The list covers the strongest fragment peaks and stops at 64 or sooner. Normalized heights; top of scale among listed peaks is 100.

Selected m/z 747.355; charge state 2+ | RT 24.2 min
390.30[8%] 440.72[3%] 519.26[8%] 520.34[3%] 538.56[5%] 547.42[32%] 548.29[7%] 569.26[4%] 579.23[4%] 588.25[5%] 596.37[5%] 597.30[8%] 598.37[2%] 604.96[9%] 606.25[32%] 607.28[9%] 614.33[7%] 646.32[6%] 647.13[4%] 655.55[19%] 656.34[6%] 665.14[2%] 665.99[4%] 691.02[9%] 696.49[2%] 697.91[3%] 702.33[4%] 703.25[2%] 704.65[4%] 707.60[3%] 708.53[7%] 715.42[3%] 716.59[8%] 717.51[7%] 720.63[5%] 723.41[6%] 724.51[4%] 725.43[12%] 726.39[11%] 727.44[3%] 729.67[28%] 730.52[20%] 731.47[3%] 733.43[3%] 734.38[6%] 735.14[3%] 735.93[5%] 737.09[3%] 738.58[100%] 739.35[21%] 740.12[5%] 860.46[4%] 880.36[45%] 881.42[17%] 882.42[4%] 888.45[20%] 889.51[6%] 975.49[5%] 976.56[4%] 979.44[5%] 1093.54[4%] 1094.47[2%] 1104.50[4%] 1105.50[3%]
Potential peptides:
#1 LATDNVHHSENTR: 99%
Modified residues: none; Molecular formula: C60H96N22O23; Calculated mass: 1492.7019 Da; Explained intensity: 66%; Bonds covered: 9 of 12; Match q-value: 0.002; Measured neutral mass: 1492.695 Da; Termini: one end was not made by the enzyme; Order not shown by the fragments: N11-R13
Interpreted peaks: prec-H2O^2+ 738.58 | y7 880.36 | y9^2+ 547.42 | y5 606.25 | b8 888.45 | y11^2+ 655.55 | y7 isotope 881.42 | y6-H2O 725.43 | y12^2+ 691.02 | y10^2+ 604.96 | y5 isotope 607.28 | b6-NH3 597.30 | y3 390.30 | y4 519.26 | b6 614.33 | a7 723.41 | b8 isotope 889.51 | b7-NH3 734.38 | y5-H2O 588.25 | y8 979.44 | b9 975.49 | b10 1104.50 | b9 isotope 976.56 | a8 860.46 | y9 1093.54 | b10 isotope 1105.50 | b7-H2O 733.43 | y4 isotope 520.34 | y9 isotope 1094.47 | b6-NH3 isotope 598.37

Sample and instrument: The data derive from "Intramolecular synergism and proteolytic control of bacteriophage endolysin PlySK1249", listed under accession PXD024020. Species in the dataset: Streptococcus agalactiae FSL S3-026 and Streptococcus dysgalactiae subsp. equisimilis SK1249. The protease here was trypsin. Fragment tolerance: 0.5 m/z.